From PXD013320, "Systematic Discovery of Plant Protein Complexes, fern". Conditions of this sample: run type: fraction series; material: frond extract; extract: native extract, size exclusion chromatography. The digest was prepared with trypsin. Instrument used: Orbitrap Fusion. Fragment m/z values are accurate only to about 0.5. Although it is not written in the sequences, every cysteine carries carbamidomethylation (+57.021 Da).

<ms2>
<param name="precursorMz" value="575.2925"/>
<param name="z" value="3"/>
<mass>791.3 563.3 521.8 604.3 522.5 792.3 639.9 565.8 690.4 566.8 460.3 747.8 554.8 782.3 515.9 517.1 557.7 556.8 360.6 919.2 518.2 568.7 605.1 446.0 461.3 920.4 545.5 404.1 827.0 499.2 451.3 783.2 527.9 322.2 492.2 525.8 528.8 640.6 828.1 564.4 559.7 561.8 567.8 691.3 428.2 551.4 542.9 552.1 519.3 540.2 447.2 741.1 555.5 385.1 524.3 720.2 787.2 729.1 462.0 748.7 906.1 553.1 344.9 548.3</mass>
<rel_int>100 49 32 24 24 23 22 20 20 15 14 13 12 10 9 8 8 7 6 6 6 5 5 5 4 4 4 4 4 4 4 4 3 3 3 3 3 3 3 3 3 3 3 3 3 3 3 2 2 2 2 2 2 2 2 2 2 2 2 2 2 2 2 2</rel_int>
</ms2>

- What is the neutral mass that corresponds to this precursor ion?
  The calculation (m/z − 1.00728) × 3 returns 1722.856 Da.

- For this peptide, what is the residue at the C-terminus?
  The residue is arginine (R).

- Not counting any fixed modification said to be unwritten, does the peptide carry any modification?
  The answer is no.

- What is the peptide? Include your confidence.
  AASDTAATDLSPTHPIR [firm]

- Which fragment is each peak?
    385.1 y(3)+
  720.2 y(6)+
  604.3 y(11)++
  639.9 y(12)++
  690.4 y(13)++
  747.8 y(14)++
  791.3 y(15)++
  827.0 y(16)++
  446.0 b(5)+
  782.3 y(15)-H2O++
  521.8 y(4)+ or y(15)-H2O+++

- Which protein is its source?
  14-3-3 domain-containing protein (KP509_31G032200, A0A8T2QWU1), residues 157 to 173.